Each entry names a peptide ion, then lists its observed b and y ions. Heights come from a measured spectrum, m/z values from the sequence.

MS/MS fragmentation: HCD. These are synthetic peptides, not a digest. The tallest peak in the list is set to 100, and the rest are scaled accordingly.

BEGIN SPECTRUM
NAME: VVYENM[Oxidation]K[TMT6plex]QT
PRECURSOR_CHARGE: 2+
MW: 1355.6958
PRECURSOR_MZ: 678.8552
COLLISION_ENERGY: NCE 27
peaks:
199.144 40.0 "b(2)",
248.124 9.0 "y(2)",
362.207 14.0 "b(3)",
433.734 16.0 "y(5)²⁺",
491.250 12.0 "b(4)",
498.255 6.0 "y(6)²⁺",
555.297 15.0 "b(7)²⁺",
579.787 100.0 "y(7)²⁺",
605.382 28.0 "y(3)",
619.326 27.0 "b(8)²⁺",
629.321 11.0 "y(8)²⁺",
866.460 63.0 "y(5)",
995.503 41.0 "y(6)",
1109.586 15.0 "b(7)",
1158.566 65.0 "y(7)"
END SPECTRUM

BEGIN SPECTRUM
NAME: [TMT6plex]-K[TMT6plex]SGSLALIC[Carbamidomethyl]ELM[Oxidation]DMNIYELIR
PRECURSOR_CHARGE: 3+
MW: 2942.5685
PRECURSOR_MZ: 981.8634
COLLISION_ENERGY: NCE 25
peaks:
175.119 20.0 "y(1)",
501.821 40.0 "b(6)²⁺",
530.330 20.0 "y(4)",
558.363 80.0 "b(7)²⁺",
614.905 100.0 "b(8)²⁺",
693.393 40.0 "y(5)",
694.920 40.0 "b(9)²⁺",
759.442 60.0 "b(10)²⁺",
815.984 60.0 "b(11)²⁺",
889.501 40.0 "b(12)²⁺",
920.520 20.0 "y(7)",
947.015 40.0 "b(13)²⁺",
1051.560 20.0 "y(8)",
1126.099 20.0 "b(16)²⁺",
1166.587 40.0 "y(9)",
1228.803 20.0 "b(8)",
1313.623 40.0 "y(10)"
END SPECTRUM

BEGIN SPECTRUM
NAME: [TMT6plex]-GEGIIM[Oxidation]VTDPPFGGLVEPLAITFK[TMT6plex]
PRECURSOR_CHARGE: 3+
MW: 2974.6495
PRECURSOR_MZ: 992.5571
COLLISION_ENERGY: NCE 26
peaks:
376.276 16.0 "y(1)",
416.234 2.0 "b(2)",
473.256 3.0 "b(3)",
509.829 20.0 "y(7)²⁺",
523.344 13.0 "y(2)",
574.350 4.0 "y(8)²⁺",
586.340 4.0 "b(4)",
624.392 31.0 "y(3)",
699.424 8.0 "b(5)",
737.476 17.0 "y(4)",
808.513 12.0 "y(5)",
846.459 6.0 "b(6)",
908.035 68.0 "y(15)²⁺",
945.528 11.0 "b(7)",
965.548 3.0 "y(16)²⁺",
1018.650 57.0 "y(7)",
1046.575 11.0 "b(8)",
1147.692 35.0 "y(8)",
1161.602 100.0 "b(9)",
1246.761 20.0 "y(9)",
1258.655 4.0 "b(10)",
1416.866 5.0 "y(11)",
1473.888 6.0 "y(12)",
1502.776 5.0 "b(12)",
1616.819 3.0 "b(14)",
1729.903 4.0 "b(15)",
1828.972 3.0 "b(16)",
1958.014 4.0 "b(17)"
END SPECTRUM

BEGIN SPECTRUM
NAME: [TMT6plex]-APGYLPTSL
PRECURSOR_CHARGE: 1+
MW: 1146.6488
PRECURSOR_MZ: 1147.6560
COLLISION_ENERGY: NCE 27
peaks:
301.207 26.0 "b(1)",
398.260 2.0 "b(2)",
417.234 22.0 "y(4)",
455.282 4.0 "b(3)",
530.318 5.0 "y(5)",
618.345 36.0 "b(4)",
731.429 100.0 "b(5)",
828.482 2.0 "b(6)",
847.456 59.0 "y(8)",
929.529 6.0 "b(7)",
1016.561 7.0 "b(8)"
END SPECTRUM

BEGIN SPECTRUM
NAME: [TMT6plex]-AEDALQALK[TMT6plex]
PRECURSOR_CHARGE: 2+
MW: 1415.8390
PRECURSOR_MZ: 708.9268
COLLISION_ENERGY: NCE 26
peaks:
301.207 16.0 "b(1)",
376.276 51.0 "y(1)",
430.250 23.0 "b(2)",
489.360 25.0 "y(2)",
545.277 100.0 "b(3)",
560.397 32.0 "y(3)",
616.314 26.0 "b(4)",
688.456 27.0 "y(4)",
729.398 32.0 "b(5)",
801.540 17.0 "y(5)",
857.457 30.0 "b(6)",
872.577 70.0 "y(6)",
928.494 30.0 "b(7)",
987.604 15.0 "y(7)",
1041.578 25.0 "b(8)",
1116.646 14.0 "y(8)"
END SPECTRUM

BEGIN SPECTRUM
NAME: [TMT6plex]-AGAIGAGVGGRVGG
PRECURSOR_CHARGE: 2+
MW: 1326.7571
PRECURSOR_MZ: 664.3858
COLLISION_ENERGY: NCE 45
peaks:
133.061 7.0 "y(2)",
232.129 9.0 "y(3)",
301.207 51.0 "b(1)",
358.229 66.0 "b(2)",
388.230 11.0 "y(4)",
429.266 100.0 "b(3)",
502.273 14.0 "y(6)",
542.350 42.0 "b(4)",
548.825 15.0 "b(11)²⁺",
599.371 69.0 "b(5)",
658.363 13.0 "y(8)",
670.409 32.0 "b(6)",
727.430 91.0 "b(7)",
786.422 34.0 "y(10)",
826.498 20.0 "b(8)",
899.506 17.0 "y(11)",
970.543 16.0 "y(12)",
1027.564 27.0 "y(13)"
END SPECTRUM

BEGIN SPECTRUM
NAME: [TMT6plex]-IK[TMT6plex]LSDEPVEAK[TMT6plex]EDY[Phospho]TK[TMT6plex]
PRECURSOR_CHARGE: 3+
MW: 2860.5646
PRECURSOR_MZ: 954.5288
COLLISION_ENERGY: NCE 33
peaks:
343.254 26.0 "b(1)",
376.276 42.0 "y(1)",
477.323 15.0 "y(2)",
508.331 38.0 "b(5)²⁺",
572.853 28.0 "b(6)²⁺",
621.379 19.0 "b(7)²⁺",
661.344 31.0 "y(6)²⁺",
670.913 21.0 "b(8)²⁺",
696.862 84.0 "y(7)²⁺",
700.512 33.0 "b(2)",
720.353 69.0 "y(3)",
735.434 24.0 "b(9)²⁺",
761.384 25.0 "y(8)²⁺",
770.953 11.0 "b(10)²⁺",
813.596 19.0 "b(3)",
835.380 29.0 "y(4)",
859.444 80.0 "y(10)²⁺",
900.628 5.0 "b(4)",
923.966 64.0 "y(11)²⁺",
949.582 73.0 "b(11)²⁺",
964.423 13.0 "y(5)",
981.479 5.0 "y(12)²⁺",
1014.103 31.0 "b(12)²⁺",
1015.655 100.0 "b(5)",
1024.995 15.0 "y(13)²⁺",
1071.617 83.0 "b(13)²⁺",
1081.537 16.0 "y(14)²⁺",
1144.698 38.0 "b(6)",
1193.131 7.0 "b(14)²⁺",
1243.655 7.0 "b(15)²⁺",
1260.166 12.0 "y(15)²⁺",
1321.681 6.0 "y(6)",
1340.819 9.0 "b(8)",
1392.718 6.0 "y(7)",
1469.862 20.0 "b(9)",
1540.899 7.0 "b(10)"
END SPECTRUM

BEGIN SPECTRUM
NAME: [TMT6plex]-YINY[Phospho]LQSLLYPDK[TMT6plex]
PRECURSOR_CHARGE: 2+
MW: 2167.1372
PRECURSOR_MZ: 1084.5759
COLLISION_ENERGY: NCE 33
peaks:
376.276 59.0 "y(1)",
393.234 25.0 "b(1)",
491.303 3.0 "y(2)",
506.318 20.0 "b(2)",
588.355 100.0 "y(3)",
620.361 10.0 "b(3)",
751.419 36.0 "y(4)",
863.390 11.0 "b(4)",
864.503 15.0 "y(5)",
976.474 12.0 "b(5)",
977.587 6.0 "y(6)",
1064.619 11.0 "y(7)",
1104.533 12.0 "b(6)",
1191.565 5.0 "b(7)",
1192.677 6.0 "y(8)",
1304.649 8.0 "b(8)",
1417.733 20.0 "b(9)",
1548.791 2.0 "y(10)",
1580.796 15.0 "b(10)",
1662.834 4.0 "y(11)",
1775.918 3.0 "y(12)",
1792.876 4.0 "b(12)"
END SPECTRUM

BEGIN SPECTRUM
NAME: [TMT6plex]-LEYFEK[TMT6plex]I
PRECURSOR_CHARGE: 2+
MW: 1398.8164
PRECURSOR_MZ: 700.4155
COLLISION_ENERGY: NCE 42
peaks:
343.254 100.0 "b(1)",
472.297 87.0 "b(2)",
489.360 54.0 "y(2)",
618.402 25.0 "y(3)",
634.868 9.0 "b(6)²⁺",
635.360 46.0 "b(3)",
765.471 20.0 "y(4)",
782.429 31.0 "b(4)",
911.471 23.0 "b(5)",
928.534 25.0 "y(5)",
1057.577 14.0 "y(6)"
END SPECTRUM

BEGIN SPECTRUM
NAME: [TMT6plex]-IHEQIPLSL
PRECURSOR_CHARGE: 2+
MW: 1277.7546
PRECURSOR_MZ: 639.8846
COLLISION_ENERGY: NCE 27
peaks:
219.134 10.0 "y(2)",
332.218 2.0 "y(3)",
343.254 1.0 "b(1)",
369.211 25.0 "b(4)²⁺",
425.753 74.0 "b(5)²⁺",
429.271 100.0 "y(4)",
474.279 33.0 "b(6)²⁺",
480.313 3.0 "b(2)",
530.821 34.0 "b(7)²⁺",
542.355 4.0 "y(5)",
574.337 14.0 "b(8)²⁺",
609.356 3.0 "b(3)",
737.414 11.0 "b(4)",
850.498 62.0 "b(5)",
1060.635 2.0 "b(7)"
END SPECTRUM